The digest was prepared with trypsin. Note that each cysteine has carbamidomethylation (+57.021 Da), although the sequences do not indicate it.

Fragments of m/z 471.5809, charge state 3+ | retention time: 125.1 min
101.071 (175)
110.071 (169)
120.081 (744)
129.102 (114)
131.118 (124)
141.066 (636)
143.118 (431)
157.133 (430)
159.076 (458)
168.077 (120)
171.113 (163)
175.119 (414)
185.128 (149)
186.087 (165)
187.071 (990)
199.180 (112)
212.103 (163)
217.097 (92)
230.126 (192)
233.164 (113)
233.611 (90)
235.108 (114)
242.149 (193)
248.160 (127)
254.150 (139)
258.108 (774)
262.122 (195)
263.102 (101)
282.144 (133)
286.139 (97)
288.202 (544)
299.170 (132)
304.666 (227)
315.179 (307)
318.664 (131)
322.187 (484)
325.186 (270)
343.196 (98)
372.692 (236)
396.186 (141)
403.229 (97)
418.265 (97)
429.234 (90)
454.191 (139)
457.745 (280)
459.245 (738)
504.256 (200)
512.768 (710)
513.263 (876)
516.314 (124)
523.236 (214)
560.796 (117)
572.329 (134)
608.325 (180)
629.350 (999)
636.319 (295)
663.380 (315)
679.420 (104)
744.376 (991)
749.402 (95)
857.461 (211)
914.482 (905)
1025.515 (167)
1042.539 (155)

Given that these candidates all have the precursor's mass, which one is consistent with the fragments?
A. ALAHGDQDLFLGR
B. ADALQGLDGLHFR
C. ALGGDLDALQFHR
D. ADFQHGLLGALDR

Best fit: B
Matching the b and y ions to the spectrum gives 2 for A, 16 for B, 6 for C and 3 for D.

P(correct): 99%
Labelled peaks: Imm-Q 101.071, Imm-H 110.071, Imm-F 120.081, internal GL-CO 143.118, internal AL-CO 157.133, a2 159.076, internal GL 171.113, y1 175.119, internal AL 185.128, internal QG 186.087, b2 187.071, y3²⁺ 230.126, internal LQ 242.149, b3 258.108, internal GLD 286.139, internal LQG 299.170, y5²⁺ 315.179, y2 322.187, y6²⁺ 372.692, y7²⁺ 429.234, y8²⁺ 457.745, y3 459.245, y9-H2O²⁺ 512.768, y9-NH3²⁺ 513.263, y4 572.329, y5 629.350, y6 744.376, y7 857.461, y8 914.482, y9-NH3 1025.515, y9 1042.539
Likely co-fragmented peptide: RDHGGLIFIDLR [z=3] - y2 288.202, y3 403.229, y4 516.314, b5 523.236, b6 636.319, y5 663.380, b7 749.402